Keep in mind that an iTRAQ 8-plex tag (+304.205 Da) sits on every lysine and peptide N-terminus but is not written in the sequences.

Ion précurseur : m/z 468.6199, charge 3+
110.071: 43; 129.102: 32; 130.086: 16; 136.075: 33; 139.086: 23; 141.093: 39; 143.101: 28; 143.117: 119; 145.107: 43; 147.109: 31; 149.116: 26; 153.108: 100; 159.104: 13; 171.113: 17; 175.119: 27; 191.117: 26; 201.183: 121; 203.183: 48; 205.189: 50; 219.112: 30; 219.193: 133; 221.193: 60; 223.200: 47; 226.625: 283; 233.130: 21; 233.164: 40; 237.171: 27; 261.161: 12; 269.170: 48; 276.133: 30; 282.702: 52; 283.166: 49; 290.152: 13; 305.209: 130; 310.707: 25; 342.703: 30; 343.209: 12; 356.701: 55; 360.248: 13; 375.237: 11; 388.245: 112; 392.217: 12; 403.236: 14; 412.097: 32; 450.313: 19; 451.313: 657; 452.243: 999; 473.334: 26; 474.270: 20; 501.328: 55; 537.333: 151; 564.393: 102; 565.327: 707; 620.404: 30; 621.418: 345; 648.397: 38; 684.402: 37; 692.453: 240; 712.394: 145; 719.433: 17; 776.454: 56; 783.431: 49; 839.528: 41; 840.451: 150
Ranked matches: {"M(ox)IFAGIK": "50%", "M(ox)IFAGLK": "50%"}
The sequence fits with Ile and with Leu.
Precursor neutral mass: 1402.838 Da
Peak assignments for the first candidate: 143.12: int(GI-CO) | 171.11: int(GI) | 191.12: int(FA-CO) | 219.11: int(FA) | 276.13: int(FAG) | 282.70: y2(2+) | 305.21: whole tag | 451.31: y1 | 452.24: b1 | 501.33: b2-CH4SO | 537.33: a2 | 564.39: y2 | 565.33: b2 | 621.42: y3 | 648.40: b3-CH4SO | 684.40: a3 | 692.45: y4 | 712.39: b3 | 719.43: b4-CH4SO | 776.45: b5-CH4SO | 783.43: b4 | 839.53: y5 | 840.45: b5

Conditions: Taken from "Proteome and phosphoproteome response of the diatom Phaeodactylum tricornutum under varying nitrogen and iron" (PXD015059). The biological source of the sample is Phaeodactylum tricornutum. Conditions of this sample: material: cells. Proteins were subjected to digestion with trypsin. Analysis was carried out on LTQ Orbitrap Velos.